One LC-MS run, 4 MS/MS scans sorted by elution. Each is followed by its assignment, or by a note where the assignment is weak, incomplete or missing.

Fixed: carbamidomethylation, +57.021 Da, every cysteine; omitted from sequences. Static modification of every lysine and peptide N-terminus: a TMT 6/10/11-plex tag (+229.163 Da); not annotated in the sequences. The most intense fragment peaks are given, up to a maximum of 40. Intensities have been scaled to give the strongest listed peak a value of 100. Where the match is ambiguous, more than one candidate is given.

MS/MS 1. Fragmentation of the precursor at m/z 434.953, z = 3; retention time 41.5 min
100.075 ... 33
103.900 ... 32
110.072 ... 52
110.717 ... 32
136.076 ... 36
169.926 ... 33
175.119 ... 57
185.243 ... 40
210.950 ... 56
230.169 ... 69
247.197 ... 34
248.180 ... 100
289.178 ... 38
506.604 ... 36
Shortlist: unknown
Neutral mass: 1301.837 Da

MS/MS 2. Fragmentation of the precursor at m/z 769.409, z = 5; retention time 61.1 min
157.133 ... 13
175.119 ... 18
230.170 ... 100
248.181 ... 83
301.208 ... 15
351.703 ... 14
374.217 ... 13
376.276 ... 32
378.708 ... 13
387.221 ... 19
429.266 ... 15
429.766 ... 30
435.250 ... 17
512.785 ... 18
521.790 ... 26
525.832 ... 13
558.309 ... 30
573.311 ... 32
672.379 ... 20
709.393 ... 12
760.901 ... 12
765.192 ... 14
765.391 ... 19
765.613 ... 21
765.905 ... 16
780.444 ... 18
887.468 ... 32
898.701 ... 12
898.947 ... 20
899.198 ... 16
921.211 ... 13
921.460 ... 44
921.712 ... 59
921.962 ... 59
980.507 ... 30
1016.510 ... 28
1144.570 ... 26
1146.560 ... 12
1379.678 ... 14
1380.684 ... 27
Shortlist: no confident match
Neutral mass: 3842.009 Da

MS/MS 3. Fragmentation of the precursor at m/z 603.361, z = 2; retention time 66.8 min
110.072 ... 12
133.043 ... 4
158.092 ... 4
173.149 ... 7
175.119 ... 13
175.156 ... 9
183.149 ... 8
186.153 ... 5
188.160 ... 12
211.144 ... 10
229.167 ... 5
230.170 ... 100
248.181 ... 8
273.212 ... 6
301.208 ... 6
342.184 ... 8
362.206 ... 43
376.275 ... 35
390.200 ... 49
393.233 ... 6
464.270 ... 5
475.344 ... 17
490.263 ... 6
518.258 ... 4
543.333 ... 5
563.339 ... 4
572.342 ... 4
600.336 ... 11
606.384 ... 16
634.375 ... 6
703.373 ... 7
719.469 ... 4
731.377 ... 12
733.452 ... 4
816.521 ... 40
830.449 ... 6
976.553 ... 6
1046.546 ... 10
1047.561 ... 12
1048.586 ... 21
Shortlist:
1. GAQNMVK (0.30)
2. anything else (0.70)
Neutral mass: 1204.707 Da
Assigned peaks: y1 (376.275), y2 (475.344), y3 (606.384), b4 (600.336), b5 (731.377), b6 (830.449), a4 (572.342), tag ion (230.170)

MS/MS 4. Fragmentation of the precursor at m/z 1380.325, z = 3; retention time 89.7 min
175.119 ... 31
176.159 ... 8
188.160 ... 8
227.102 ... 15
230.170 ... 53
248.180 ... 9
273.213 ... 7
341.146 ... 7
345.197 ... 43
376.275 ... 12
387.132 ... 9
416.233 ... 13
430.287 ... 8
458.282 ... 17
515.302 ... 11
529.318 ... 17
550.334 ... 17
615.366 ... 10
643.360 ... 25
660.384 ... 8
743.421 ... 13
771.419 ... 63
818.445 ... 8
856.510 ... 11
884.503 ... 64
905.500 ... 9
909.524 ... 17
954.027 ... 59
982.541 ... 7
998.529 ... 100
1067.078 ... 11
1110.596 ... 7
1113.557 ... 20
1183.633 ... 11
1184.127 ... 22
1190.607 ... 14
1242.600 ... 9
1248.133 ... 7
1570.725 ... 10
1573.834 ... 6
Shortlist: unassigned
Neutral mass: 4137.953 Da

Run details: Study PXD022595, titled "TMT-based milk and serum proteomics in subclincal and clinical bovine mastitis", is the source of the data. Biological source: Bos taurus. BCA protein assay; 35 µg protein reduced (DTT), alkylated (IAA), acetone-precipitated, trypsin-digested; TMT sixplex labelling with pooled internal standard; DDA LC-MS/MS on Q Exactive. Cleavage enzyme: trypsin. MS/MS acquired on Q Exactive.